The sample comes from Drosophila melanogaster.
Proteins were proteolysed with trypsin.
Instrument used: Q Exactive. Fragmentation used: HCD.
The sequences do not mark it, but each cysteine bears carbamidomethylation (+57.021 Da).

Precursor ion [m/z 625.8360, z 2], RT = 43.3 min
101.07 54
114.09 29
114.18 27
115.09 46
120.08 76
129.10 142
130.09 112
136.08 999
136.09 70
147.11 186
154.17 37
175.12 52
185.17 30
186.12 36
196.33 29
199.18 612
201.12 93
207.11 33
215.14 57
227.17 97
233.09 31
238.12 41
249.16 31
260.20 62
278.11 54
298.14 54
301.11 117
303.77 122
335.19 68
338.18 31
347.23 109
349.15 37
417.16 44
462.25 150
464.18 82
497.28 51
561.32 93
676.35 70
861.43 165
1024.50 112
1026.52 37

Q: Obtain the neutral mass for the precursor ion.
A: From (m/z − 1.00728) × 2 we get 1249.657 Da.

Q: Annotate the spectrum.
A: y1 +K (147.11); y2 +L (260.20); y3 +S (347.23); y4 +D (462.25); y5 +V (561.32); y6 +D (676.35); y8 +GQ (861.43); y9 +Y (1024.50); b2 +LI (227.17); y1-H2O (129.10); y1-NH3 (130.09); a2 (199.18); internal-SL (201.12); internal-GQD (301.11); internal-YGQ (349.15); internal-YGQD (464.18); imm. Q (101.07); imm. Y (136.08)

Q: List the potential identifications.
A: LIYGQDVDSLK 99%

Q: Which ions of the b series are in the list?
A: b2.

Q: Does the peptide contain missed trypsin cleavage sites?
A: There are none.

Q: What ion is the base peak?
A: The m/z 136.08 peak is imm. Y, meaning the immonium ion of tyrosine.